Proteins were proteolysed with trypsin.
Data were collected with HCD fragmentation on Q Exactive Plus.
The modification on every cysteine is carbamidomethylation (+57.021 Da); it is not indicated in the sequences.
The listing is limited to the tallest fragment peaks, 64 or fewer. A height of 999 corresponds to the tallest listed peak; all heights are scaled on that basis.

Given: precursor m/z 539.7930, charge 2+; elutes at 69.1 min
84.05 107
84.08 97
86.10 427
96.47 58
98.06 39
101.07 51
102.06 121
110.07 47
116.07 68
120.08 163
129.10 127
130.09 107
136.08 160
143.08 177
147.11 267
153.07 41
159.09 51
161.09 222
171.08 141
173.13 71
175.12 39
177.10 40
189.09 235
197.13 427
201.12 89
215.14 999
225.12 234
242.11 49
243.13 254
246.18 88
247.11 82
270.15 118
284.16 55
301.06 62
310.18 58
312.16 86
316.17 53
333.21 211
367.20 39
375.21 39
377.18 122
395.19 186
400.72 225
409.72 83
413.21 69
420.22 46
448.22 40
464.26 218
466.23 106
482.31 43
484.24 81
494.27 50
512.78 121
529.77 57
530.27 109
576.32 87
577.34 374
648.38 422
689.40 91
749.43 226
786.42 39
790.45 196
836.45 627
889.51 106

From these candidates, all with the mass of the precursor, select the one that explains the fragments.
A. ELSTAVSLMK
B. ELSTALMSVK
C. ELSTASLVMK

The peptide is ELSTALMSVK (B). Number of matched b and y ions: 7 for A, 10 for B and 7 for C.

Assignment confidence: 99%
Fragment annotation:
y1	147.11
y2	246.18
y3	333.21
y4	464.26
y5	577.34
y6	648.38
y7	749.43
y7^2	375.21
y8	836.45
b2	243.13
y1-H2O	129.10
y1-NH3	130.09
y8-H2O^2	409.72
b2-H2O	225.12
b3-H2O	312.16
b4-H2O	413.21
b5-H2O	484.24
a1	102.06
a2	215.14
int. ST-CO	161.09
int. ST-H2O	171.08
int. LS-CO	173.13
int. ST	189.09
int. LS	201.12
int. ALM	316.17
immonium E-H2O	84.05
immonium K-NH3	84.08
immonium L/I	86.10